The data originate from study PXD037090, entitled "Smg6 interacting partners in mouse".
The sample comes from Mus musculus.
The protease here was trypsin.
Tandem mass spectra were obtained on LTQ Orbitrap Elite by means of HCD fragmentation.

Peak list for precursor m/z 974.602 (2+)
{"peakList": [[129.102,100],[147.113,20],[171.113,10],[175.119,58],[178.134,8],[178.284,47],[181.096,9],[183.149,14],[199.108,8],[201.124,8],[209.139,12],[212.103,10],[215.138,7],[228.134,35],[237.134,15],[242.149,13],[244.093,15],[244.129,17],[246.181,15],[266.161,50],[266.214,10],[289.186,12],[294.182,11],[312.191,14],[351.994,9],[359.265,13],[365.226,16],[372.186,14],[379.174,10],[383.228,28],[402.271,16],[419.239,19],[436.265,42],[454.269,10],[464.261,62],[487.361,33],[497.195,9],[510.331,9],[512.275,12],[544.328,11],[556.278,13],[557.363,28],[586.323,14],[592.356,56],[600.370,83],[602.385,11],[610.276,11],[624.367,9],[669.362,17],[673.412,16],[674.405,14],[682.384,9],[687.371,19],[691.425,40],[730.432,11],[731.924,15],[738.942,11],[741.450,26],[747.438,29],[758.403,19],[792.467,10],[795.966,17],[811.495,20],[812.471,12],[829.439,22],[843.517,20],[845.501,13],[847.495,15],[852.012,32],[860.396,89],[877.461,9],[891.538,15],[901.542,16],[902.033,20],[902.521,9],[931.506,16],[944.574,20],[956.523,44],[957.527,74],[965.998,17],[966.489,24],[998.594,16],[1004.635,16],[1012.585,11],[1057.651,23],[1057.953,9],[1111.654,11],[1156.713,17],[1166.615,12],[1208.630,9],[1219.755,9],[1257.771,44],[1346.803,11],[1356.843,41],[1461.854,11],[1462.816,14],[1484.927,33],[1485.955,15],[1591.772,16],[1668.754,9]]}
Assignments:
y1-H2O	129.102
b4	464.261
b5	592.356
y11	1257.771
a4	436.265
y12	1356.843
b6	691.425
b2	228.134
y13	1484.927
y4	487.361
b15++	852.012
y9	1057.651
y1	147.113
y14++	811.495
y8	944.574
y7	843.517
y10	1156.713
VHK internal	365.226
b16++	901.542
b6-H2O	673.412
b9	1004.635
y2	246.181
b8	891.538
QDK internal	372.186
b6-NH3	674.405
y3	359.265
b12	1346.803
y5	602.385
b13	1461.854
y6	730.432
b10-H2O++	544.328
b7	792.467
Peptide call: LNVHKVTVLTLQDKIVK
Certainty: 99%
Other possibilities: -
Mods: none; Monoisotopic mass: 1947.1881 Da; Matched intensity: 40%; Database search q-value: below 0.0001; Neutral mass: 1947.189 Da; Order not fixed by the main ion series: L1-N2